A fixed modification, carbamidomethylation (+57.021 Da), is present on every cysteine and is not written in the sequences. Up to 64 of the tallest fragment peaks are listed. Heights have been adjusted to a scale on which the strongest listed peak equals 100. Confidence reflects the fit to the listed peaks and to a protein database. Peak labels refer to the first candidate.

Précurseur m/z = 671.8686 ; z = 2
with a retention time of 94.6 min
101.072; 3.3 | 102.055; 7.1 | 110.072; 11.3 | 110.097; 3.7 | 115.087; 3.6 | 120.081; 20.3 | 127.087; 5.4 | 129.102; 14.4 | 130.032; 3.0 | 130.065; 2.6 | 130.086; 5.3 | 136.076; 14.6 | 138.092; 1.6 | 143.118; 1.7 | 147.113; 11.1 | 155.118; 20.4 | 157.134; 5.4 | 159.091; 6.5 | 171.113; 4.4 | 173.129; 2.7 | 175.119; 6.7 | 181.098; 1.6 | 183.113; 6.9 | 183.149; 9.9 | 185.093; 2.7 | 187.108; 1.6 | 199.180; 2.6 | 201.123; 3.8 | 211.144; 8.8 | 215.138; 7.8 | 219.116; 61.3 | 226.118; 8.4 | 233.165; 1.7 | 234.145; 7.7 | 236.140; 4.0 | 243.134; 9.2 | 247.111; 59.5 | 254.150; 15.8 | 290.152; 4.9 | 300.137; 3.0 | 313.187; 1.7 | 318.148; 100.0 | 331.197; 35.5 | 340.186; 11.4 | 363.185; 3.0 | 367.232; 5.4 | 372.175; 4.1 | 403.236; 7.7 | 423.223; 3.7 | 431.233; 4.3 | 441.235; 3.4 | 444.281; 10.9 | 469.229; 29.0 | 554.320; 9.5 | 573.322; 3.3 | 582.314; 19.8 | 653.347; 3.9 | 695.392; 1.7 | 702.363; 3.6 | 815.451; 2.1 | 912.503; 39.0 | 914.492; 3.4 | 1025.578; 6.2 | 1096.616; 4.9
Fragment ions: y1 = 147.113 | y2 = 234.145 | y3 = 331.197 | y4 = 444.281 | y5 = 573.322 | y6 = 702.363 | y7 = 815.451 | y8 = 912.503 | y9 = 1025.578 | y10 = 1096.616 | b2 = 247.111 | b3 = 318.148 | b4 = 431.233 | y1-H2O = 129.102 | y1-NH3 = 130.086 | y3-H2O = 313.187 | b2-CH4SO = 183.113 | b3-CH4SO = 254.150 | b3-H2O = 300.137 | b4-CH4SO = 367.232 | a2 = 219.116 | a3 = 290.152 | a4 = 403.236 | internal VA-CO = 143.118 | internal VA = 171.113 | internal IP-CO = 183.149 | internal PS = 185.093 | internal IP = 211.144 | internal LE-CO = 215.138 | internal LE = 243.134 | internal PLE = 340.186 | internal LEE = 372.175 | internal PLEE = 469.229 | internal PLEEL = 582.314 | immonium E = 102.055
Suggested sequence: M[Oxidation]VAIPLEELPSK (confidence 99%)
Modified residues: oxidation on M1
Molecular formula: C60H103N13O19S
Calculated mass: 1341.7214 Da
Precursor mass error: +0.9 ppm
Intensity explained: 76%
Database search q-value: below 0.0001
Organism: Glycine max
Residues whose order the peaks leave open: M1-V2

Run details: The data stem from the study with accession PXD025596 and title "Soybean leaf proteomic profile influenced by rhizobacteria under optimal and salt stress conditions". The sample originates from Glycine max. Soybean seeds were inoculated with the rhizobacteria Rhizobium sp. SL42, Hydrogenophaga sp. SL48, or both, with or without Bradyrhizobium japonicum, and grown under optimal or 150 mM NaCl conditions. Leaf proteomes were compared between inoculated and control plants to study growth promotion and salt stress responses. The sample: material: leaf; setting: growth chamber, vermiculite; time: 28 days after planting. The digestion used trypsin. Source instrument: Q Exactive HF.